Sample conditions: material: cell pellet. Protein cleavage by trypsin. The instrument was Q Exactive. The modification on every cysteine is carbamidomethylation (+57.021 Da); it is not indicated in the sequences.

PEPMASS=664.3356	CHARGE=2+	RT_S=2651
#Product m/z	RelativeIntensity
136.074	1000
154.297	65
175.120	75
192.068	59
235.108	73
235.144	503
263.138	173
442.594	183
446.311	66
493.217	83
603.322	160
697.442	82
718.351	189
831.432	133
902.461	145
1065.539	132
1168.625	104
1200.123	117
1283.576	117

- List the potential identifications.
  VYYLADGKENR
Posterior probability: 95%

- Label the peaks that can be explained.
  136.07: imm(Y)
175.12: y1
235.14: a2
263.14: b2
603.32: y5
718.35: y6
902.46: y8
1065.54: y9